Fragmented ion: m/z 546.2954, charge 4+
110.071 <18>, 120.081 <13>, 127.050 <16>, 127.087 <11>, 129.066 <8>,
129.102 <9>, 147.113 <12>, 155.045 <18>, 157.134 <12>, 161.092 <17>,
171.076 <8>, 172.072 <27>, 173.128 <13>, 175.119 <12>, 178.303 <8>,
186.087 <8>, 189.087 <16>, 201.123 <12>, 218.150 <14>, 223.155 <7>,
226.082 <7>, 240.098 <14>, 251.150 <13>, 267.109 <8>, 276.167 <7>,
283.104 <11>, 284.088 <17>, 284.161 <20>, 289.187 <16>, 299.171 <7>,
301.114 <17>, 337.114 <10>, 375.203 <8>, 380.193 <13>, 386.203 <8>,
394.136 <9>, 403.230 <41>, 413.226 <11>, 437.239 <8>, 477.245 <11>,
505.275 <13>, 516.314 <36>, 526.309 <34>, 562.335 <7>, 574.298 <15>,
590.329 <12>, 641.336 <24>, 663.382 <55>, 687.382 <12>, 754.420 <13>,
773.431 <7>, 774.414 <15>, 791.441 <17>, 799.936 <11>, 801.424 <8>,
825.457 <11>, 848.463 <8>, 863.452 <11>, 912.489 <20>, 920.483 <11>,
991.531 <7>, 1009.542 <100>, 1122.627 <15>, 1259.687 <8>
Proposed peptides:
1) TSLAGGPPLEHLPSALDLHTR	99%
Chemical formula: C96H156N28O30
Intensity explained: 47%
Bonds covered: 14 of 20
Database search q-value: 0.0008
Observed mass: 2181.152 Da
Assigned peaks: 110.071: H immonium; 161.092: a2; 171.076: b2-H2O; 175.119: y1; 186.087: AGG internal; 189.087: b2; 276.167: y2; 284.161: b3-H2O; 299.171: LAGG internal; 380.193: LEH internal; 413.226: y3; 437.239: PPLE internal; 477.245: PLEH internal; 505.275: y9²⁺; 526.309: y4; 574.298: PPLEH internal; 590.329: PLEHL internal; 641.336: y5; 687.382: PPLEHL internal; 754.420: y6; 799.936: y14²⁺; 825.457: y7; 848.463: y15²⁺; 912.489: y8; 991.531: y9-H2O; 1009.542: y9; 1122.627: y10; 1259.687: y11

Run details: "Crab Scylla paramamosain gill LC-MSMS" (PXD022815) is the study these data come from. Sample origin: Scylla paramamosain. Protease: trypsin. Acquisition: HCD on Orbitrap Fusion Lumos.